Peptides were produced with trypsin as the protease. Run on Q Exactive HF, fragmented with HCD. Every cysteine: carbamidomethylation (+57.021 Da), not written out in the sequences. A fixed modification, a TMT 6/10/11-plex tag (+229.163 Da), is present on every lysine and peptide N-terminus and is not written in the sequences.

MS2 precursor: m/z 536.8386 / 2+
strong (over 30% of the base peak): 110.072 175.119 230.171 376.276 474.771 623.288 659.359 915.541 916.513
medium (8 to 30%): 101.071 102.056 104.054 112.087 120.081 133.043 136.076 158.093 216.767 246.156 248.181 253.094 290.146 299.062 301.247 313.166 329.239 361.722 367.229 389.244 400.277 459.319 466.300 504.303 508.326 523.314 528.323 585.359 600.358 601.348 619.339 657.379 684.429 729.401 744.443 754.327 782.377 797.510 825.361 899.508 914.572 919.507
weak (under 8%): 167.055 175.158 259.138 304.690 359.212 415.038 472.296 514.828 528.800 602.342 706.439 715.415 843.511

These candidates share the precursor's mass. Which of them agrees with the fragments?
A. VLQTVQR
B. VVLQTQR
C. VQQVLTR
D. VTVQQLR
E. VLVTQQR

C - VQQVLTR. In terms of matched b and y ions, the counts are 3 for A, 3 for B, 7 for C, 3 for D and 3 for E.

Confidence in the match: 90%
Annotated peaks:
101.071,immonium Q
112.087,immonium R-NH3
158.093,y1-NH3
175.119,y1
230.171,whole tag
259.138,y2-NH3
301.247,a1
329.239,b1
389.244,y3
528.323,precursor-NH3^2
585.359,b3
684.429,b4
744.443,y6
797.510,b5